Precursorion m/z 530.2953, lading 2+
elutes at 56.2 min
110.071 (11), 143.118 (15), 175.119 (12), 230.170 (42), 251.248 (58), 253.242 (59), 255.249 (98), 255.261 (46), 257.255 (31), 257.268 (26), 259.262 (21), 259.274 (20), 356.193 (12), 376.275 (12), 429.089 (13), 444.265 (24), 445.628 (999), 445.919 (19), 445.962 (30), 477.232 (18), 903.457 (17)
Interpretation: (+229.16)-SC(+57.02)PIPTR
Confidence: 0.90
Chemical formula: C42[13C]4H79N12[15N]O13S | Theoretical neutral mass: 1058.5746 Da | Intensity explained: 5% | Bond coverage: 2 of 6 | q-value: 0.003 | Protein: Eukaryotic translation initiation factor 4E binding protein 3, like (A0A3Q2G547) | Protein's organism: Cyprinodon variegatus | Observed mass: 1058.576 Da | Order not shown by the fragments: S1-C2, P3-T6
Assigned peaks: 175.119 (y1); 230.170 (cleaved tag); 356.193 (y3-17); 477.232 (b2)

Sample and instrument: The specimen is from Cyprinodon variegatus. Conditions of this sample: run type: fraction series; material: liver; sex: male; TMT mix: 5 ethinyl estradiol 100 ng/L pools and 5 solvent control (DMSO) pools; time: 7 days exposure. Cleavage enzyme: trypsin. Run on LTQ Orbitrap Elite.